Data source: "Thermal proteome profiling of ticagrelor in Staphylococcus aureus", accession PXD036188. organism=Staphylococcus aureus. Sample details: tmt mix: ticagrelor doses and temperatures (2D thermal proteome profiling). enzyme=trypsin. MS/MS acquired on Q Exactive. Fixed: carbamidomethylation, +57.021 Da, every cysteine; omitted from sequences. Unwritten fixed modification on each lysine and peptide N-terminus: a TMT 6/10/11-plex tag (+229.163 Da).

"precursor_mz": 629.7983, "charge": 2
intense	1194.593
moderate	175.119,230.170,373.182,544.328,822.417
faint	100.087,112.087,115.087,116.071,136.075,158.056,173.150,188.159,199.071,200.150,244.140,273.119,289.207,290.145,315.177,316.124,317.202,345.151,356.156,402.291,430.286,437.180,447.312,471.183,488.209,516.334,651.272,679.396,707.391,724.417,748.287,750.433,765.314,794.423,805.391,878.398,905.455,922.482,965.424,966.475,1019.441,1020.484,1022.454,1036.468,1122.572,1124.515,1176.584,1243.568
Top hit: SLNYDM[+15.9949]DR - secure
Monoisotopic mass: 1257.5862 Da
Mass error: -3.3 ppm
Cleavages seen: 7 of 7
Measured neutral mass: 1257.582 Da
Order not shown by the fragments: none
Fragment ions:
m/z 175.119: y1
m/z 290.145: y2
m/z 437.180: y3
m/z 317.202: b1
m/z 430.286: b2
m/z 544.328: b3
m/z 707.391: b4
m/z 822.417: b5
m/z 273.119: y2-NH3
m/z 373.182: y3-CH4SO
m/z 488.209: y4-CH4SO
m/z 651.272: y5-CH4SO
m/z 765.314: y6-CH4SO
m/z 878.398: y7-CH4SO
m/z 805.391: b5-NH3
m/z 905.455: b6-CH4SO
m/z 1020.484: b7-CH4SO
m/z 289.207: a1
m/z 402.291: a2
m/z 516.334: a3
m/z 679.396: a4
m/z 794.423: a5
m/z 112.087: immonium R-NH3
m/z 136.075: immonium Y
m/z 230.170: cleaved tag